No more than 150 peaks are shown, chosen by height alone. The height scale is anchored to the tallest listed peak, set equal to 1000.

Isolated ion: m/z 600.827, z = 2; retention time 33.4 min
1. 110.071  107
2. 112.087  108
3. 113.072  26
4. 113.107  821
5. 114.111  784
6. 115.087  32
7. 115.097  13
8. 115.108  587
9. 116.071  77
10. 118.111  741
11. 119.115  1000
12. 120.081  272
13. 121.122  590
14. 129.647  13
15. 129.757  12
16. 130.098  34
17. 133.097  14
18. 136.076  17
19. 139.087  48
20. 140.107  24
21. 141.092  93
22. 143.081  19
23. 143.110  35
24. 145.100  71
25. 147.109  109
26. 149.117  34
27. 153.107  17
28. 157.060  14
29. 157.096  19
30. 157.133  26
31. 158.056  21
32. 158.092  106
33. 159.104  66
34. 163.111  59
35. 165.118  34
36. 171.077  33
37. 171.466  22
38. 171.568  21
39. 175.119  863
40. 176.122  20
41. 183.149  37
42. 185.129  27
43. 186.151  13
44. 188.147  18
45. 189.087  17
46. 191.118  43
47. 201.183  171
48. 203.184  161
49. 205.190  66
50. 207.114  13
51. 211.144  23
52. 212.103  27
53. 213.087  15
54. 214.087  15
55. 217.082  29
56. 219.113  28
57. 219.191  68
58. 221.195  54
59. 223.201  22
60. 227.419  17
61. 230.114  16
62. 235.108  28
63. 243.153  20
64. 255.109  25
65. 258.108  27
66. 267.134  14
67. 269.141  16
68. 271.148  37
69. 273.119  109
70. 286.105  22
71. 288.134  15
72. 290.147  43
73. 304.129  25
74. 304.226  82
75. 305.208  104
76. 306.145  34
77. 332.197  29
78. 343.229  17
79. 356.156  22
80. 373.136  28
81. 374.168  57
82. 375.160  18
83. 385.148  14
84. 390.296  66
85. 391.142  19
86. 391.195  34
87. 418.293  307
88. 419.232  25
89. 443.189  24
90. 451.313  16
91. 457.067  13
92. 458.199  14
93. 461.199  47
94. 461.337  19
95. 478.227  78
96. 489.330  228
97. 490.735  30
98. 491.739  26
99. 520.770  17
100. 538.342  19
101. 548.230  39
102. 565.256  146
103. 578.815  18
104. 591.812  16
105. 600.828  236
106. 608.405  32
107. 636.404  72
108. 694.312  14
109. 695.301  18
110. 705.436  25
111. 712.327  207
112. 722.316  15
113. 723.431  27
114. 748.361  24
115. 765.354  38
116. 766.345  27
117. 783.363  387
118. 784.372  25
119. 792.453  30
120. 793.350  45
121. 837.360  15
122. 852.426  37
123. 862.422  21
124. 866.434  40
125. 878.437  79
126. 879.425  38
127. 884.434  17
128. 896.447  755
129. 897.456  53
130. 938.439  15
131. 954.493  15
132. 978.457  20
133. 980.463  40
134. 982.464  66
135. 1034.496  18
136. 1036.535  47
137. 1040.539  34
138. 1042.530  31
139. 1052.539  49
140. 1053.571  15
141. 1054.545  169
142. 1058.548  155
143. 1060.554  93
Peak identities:
112.087,R-NH3 immonium
113.107,reporter
114.111,reporter
115.108,reporter
118.111,reporter
119.115,reporter
121.122,reporter
158.092,y1-NH3
171.077,int(ST-H2O)
175.119,y1
176.122,y1 M+1
189.087,int(ST)
191.118,int(AF-CO)
207.114,int(FS-CO)
217.082,int(TD)
219.113,int(AF)
235.108,int(FS)
273.119,y2-NH3
288.134,int(AFS-H2O)
290.147,y2
306.145,int(AFS)
374.168,y3-NH3
390.296,a1
391.195,y3
418.293,b1
461.199,y4-NH3
461.337,a2
478.227,y4
489.330,b2
548.230,y5-NH3
565.256,y5
600.828,prec++
608.405,a3
636.404,b3
694.312,y6-H2O
695.301,y6-NH3
705.436,b4-H2O
712.327,y6
723.431,b4
765.354,y7-H2O
766.345,y7-NH3
783.363,y7
784.372,y7 M+1
792.453,b5-H2O
Leading candidate: (itraq8)-LAFSSTDR
Match confidence: firm, 99%
Explained intensity: 63%
Residues whose order the peaks leave open: none

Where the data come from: Sample species: Capra hircus. Protein cleavage by trypsin. Instrument = Q Exactive HF.